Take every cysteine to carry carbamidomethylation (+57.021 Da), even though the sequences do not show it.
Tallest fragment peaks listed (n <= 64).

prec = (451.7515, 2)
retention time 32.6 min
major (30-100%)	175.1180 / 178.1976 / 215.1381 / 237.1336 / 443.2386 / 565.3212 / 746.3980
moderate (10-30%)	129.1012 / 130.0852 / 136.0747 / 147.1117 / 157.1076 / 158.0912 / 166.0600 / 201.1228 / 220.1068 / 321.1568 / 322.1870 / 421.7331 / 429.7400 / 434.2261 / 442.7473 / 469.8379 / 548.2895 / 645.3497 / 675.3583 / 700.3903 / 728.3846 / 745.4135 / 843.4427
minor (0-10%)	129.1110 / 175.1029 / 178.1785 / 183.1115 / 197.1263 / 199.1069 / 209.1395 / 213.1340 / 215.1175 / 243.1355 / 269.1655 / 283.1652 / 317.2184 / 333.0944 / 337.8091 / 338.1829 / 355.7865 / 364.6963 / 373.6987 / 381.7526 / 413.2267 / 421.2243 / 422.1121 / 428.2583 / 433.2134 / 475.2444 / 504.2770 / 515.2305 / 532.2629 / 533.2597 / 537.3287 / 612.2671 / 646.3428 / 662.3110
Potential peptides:
* RTLGHYR: 0.99
Mods: none; Cleavages seen: 6 of 6; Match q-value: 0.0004; Protein match: Eosinophil peroxidase (EPX, P11678); Taxon: Homo sapiens
Peak identities: parent-NH3++ 443.2386, y_1 175.1180, b_5 565.3212, y_6 746.3980, Y immonium 136.0747, a_6 700.3903, b_6 728.3846, y_1-NH3 158.0912, parent-H2O++ 442.7473, y_5 645.3497, y_1-H2O 157.1076, y_2-NH3 321.1568, b_5-NH3 548.2895, b_5++ 283.1652, y_4-NH3 515.2305, b_4 428.2583, b_6++ 364.6963, a_1 129.1110, a_5 537.3287, y_2 338.1829, y_3 475.2444, y_4 532.2629, y_6++ 373.6987

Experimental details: The sample derives from Homo sapiens. The sample: material: hemodialysis membrane eluate; clinical group: end stage renal disease; treatment: hemodialysis; extract: chaotropic buffer elution; method: Orbitrap Fusion Lumos. The enzyme used for digestion was trypsin. Fragmentation was done with HCD.